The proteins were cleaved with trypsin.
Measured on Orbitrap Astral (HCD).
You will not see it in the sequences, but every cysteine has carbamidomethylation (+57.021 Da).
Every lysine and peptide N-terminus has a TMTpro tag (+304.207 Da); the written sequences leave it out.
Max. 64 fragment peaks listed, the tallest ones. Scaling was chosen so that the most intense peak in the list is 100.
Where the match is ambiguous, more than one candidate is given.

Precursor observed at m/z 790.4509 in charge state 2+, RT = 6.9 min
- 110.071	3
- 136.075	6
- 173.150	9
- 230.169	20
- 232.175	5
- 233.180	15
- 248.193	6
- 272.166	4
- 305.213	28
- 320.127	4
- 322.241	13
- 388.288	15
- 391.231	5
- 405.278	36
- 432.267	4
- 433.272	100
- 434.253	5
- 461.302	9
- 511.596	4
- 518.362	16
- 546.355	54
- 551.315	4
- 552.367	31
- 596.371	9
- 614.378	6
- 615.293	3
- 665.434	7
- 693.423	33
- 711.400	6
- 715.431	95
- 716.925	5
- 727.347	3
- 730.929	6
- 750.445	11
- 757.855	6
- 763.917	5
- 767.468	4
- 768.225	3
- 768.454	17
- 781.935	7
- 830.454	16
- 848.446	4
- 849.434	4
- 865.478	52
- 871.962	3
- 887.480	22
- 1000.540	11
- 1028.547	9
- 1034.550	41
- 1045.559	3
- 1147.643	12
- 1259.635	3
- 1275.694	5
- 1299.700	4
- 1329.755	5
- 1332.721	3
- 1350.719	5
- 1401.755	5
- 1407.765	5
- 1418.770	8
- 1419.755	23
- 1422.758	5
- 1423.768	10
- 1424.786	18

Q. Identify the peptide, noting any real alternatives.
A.
1) QIFGDYKT (prob. 99%)

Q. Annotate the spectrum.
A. 136.075 = Imm-Y, 305.213 = cleaved tag, 405.278 = a1, 433.272 = b1, 518.362 = a2, 546.355 = b2, 552.367 = y2, 596.371 = internal YK, 665.434 = a3, 693.423 = b3, 711.400 = internal DYK, 715.431 = y3, 730.929 = b7(2+), 750.445 = b4, 781.935 = p-NH3(2+), 830.454 = y4, 848.446 = b5-NH3, 865.478 = b5, 887.480 = y5, 1000.540 = a6, 1028.547 = b6, 1034.550 = y6, 1147.643 = y7

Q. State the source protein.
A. Myelin proteolipid protein (PLP1, P60201), residues 99 to 106.

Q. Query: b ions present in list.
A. b1, b2, b3, b4, b5, b6 and b7.

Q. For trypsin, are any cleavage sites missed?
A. Missed after K7; count 1.